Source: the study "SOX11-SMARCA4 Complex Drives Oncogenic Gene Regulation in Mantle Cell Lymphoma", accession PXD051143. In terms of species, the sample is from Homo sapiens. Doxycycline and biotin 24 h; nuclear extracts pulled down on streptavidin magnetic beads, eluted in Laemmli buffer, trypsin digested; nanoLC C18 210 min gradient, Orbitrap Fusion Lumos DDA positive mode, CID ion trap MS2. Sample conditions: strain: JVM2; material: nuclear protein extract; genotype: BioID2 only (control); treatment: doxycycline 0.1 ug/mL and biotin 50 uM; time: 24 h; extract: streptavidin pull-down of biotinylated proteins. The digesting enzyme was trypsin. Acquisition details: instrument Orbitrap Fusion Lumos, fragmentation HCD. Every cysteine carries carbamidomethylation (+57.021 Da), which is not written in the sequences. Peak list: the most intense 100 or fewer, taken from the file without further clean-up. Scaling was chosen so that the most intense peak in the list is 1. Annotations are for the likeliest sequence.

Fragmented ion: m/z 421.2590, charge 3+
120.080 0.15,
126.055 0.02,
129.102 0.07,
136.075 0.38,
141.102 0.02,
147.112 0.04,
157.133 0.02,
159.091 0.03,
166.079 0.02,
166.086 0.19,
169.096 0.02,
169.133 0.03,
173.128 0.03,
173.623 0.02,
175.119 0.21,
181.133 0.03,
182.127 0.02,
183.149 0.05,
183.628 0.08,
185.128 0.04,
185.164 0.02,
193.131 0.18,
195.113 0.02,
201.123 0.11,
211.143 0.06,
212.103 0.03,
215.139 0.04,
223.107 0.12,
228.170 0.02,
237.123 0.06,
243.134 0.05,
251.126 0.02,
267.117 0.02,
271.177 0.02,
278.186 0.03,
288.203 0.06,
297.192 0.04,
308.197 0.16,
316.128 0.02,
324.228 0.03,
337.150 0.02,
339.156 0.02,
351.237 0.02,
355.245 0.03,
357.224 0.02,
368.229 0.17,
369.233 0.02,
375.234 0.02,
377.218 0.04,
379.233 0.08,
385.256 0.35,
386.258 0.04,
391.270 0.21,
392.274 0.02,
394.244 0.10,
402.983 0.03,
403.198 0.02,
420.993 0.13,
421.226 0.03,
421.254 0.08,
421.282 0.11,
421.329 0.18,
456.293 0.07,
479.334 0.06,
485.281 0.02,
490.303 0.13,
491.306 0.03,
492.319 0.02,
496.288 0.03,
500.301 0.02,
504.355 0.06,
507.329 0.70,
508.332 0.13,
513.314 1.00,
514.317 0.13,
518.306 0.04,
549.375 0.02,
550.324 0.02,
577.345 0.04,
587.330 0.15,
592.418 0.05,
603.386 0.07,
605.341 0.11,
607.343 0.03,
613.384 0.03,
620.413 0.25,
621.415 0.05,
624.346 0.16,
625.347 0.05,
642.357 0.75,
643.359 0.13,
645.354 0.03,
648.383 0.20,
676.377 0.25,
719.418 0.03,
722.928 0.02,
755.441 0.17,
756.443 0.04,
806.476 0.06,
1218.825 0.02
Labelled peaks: y1 (175.119), y2 (288.203), y3 (385.256), y3++ (193.131), y4 (456.293), y5 (513.314), y6 (642.357), y7 (755.441), b3 (297.192), b4 (394.244), b5 (507.329), b6 (620.413), b7++ (375.234), b8 (806.476), y2-NH3 (271.177), y3-NH3 (368.229), y5-NH3 (496.288), y6-H2O (624.346), b2-H2O (182.127), b4-NH3 (377.218), b5-NH3 (490.303), b6-NH3 (603.386), a5 (479.334), a6 (592.418), internal AP-CO (141.102), internal AP (169.096), internal PL-CO (183.149), internal PP (195.113), internal PL (211.143), internal LE-CO (215.139), internal LE (243.134), internal PPL (308.197), internal PLL (324.228), internal APPL (379.233), internal PPLL (421.282), internal PPLLE (550.324), internal PPLLEG (607.343), y3-NH3 13C (369.233), y3 13C (386.258), b5-NH3 13C (491.306), b5 13C (508.332), y5 13C (514.317), b6 13C (621.415), y6-H2O 13C (625.347), y6 13C (643.359), y7 13C (756.443)
Sequence: KAPPLLEGAPLR
How sure: high, 99%
Alternatives: nothing close
Theoretical neutral mass: 1260.7554 Da
Matched intensity: 64%
Backbone bonds with an ion: 9 of 11
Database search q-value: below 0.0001
Protein's organism: Homo sapiens